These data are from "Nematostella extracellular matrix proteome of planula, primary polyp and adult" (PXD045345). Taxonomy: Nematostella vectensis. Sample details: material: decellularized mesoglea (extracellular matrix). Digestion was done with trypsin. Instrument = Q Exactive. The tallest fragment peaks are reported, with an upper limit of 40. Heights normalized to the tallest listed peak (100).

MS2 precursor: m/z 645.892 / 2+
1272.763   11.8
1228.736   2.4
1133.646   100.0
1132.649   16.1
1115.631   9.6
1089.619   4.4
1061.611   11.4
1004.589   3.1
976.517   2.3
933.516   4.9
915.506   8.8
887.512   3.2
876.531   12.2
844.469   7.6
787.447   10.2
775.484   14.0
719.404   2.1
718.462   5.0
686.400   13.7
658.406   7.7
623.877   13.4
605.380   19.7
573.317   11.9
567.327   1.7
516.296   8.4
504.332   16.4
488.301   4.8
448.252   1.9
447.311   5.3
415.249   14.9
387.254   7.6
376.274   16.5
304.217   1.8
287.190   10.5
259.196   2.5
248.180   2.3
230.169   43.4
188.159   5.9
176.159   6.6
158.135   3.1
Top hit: [+229.1629]-GQTGLTGAK[+229.1629]
Estimated confidence: 99%
Modifications: a TMT 6/10/11-plex tag on the N-terminus and a TMT 6/10/11-plex tag on K9
Formula: C50[13C]8H101N13[15N]2O17
Calculated monoisotopic mass: 1289.7709 Da
Explained intensity: 55%
From protein: Uncharacterized protein (NEMVEDRAFT_v1g210881, A7SE62)
Location: 113-121
Species: Nematostella vectensis
Precursor neutral mass: 1289.769 Da
Stretches of unproven order: none
Peaks accounted for:
  230.169 cleaved tag
  259.196 a1+
  287.190 b1+
  376.274 y1+
  387.254 a2+
  415.249 b2+
  447.311 y2+
  488.301 a3+
  504.332 y3+
  516.296 b3+
  573.317 b4+
  605.380 y4+
  658.406 a5+
  686.400 b5+
  718.462 y5+
  775.484 y6+
  787.447 b6+
  844.469 b7+
  876.531 y7+
  887.512 a8+
  915.506 b8+
  1004.589 y8+